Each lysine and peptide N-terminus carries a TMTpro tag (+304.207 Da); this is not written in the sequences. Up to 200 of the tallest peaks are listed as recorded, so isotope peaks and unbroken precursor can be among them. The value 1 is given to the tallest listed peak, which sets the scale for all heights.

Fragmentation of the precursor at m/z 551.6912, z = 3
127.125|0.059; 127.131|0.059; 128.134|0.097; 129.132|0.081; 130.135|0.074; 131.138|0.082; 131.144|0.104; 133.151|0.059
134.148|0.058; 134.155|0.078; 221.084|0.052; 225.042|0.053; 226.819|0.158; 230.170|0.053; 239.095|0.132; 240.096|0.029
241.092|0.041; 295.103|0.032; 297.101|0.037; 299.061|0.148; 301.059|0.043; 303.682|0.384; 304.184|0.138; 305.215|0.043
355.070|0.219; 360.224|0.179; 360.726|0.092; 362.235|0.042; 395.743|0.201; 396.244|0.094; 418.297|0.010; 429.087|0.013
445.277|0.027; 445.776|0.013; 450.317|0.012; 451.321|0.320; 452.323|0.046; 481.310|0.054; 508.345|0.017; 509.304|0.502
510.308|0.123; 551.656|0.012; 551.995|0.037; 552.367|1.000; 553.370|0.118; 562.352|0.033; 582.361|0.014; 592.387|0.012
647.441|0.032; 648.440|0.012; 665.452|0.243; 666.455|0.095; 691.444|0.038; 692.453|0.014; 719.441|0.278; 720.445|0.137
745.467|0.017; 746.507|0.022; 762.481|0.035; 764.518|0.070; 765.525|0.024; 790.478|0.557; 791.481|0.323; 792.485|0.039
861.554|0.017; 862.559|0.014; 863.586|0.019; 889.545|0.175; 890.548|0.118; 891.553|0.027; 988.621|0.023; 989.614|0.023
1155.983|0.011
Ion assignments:
- tag reporter, 127.125
- tag reporter, 127.131
- tag reporter, 128.134
- tag reporter, 129.132
- tag reporter, 130.135
- tag reporter, 131.138
- tag reporter, 131.144
- tag reporter, 133.151
- tag reporter, 134.148
- tag reporter, 134.155
- whole tag, 305.215
- b1, 362.235
- y1, 451.321
- y1 M+1, 452.323
- a2, 481.310
- b2, 509.304
- b2 M+1, 510.308
- y3-H2O, 647.441
- y3-H2O M+1, 648.440
- y3, 665.452
- y3 M+1, 666.455
- a4, 691.444
- a4 M+1, 692.453
- b4, 719.441
- b4 M+1, 720.445
- y4-H2O, 746.507
- a5, 762.481
- y4, 764.518
- y4 M+1, 765.525
- b5, 790.478
- b5 M+1, 791.481
- b5 M+2, 792.485
- a6, 861.554
- a6 M+1, 862.559
- y5, 863.586
- b6, 889.545
- b6 M+1, 890.548
- b6 M+2, 891.553
- b7, 988.621
Candidate: GFPLAVVLTK [99%]
Modified residues: only the fixed ones; Elemental formula: C67[13C]14H135N13[15N]4O18; Calculated mass: 1652.0522 Da; Mass error: -0.3 ppm; Cleavages seen: 7 of 9; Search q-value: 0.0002; Precursor neutral mass: 1652.052 Da

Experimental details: The sample material stems from Bdellovibrio bacteriovorus HD100. Cleavage enzyme: trypsin. MS used: Orbitrap Fusion Lumos.